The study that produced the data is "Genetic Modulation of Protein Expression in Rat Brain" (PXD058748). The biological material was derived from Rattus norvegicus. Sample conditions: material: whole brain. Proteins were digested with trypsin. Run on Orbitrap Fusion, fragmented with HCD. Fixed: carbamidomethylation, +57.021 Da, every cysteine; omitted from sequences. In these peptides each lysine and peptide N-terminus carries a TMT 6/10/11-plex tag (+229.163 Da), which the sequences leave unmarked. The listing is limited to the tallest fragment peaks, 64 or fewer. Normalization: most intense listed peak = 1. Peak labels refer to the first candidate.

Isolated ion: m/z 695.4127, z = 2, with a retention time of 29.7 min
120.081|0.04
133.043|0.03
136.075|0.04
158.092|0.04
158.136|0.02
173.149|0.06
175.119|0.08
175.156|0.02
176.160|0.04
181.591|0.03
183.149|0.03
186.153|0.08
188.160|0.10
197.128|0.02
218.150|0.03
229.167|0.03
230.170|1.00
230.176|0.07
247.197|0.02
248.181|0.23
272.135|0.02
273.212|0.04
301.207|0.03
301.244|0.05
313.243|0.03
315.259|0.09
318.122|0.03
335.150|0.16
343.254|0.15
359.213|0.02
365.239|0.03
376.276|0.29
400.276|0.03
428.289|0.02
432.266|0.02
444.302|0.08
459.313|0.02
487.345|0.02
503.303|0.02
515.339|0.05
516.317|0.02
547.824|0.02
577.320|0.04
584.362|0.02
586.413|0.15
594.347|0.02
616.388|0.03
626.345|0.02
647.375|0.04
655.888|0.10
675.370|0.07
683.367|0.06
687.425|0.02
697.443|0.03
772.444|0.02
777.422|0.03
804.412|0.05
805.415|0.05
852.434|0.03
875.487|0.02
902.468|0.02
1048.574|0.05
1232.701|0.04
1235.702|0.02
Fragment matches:
* 376.276 = y1 +K
* 586.413 = y3 +PL
* 875.487 = y5 +CE
* 343.254 = b1 +L
* 444.302 = b2 +T
* 515.339 = b3 +A
* 675.370 = b4 +C
* 804.412 = b5 +E
* 697.443 = y4-H2O
* 315.259 = a1
* 487.345 = a3
* 647.375 = a4
* 133.043 = C(cam) immonium
* 230.170 = tag ion
Ranked matches:
  LTACEPLK: high
Modified residues: only the fixed ones; Elemental formula: C56[13C]8H110N12[15N]2O17S; Theoretical neutral mass: 1388.8103 Da; Mass error: +0.4 ppm; Backbone bonds with an ion: 6 of 7; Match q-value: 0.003; Residues whose order the peaks leave open: P6-L7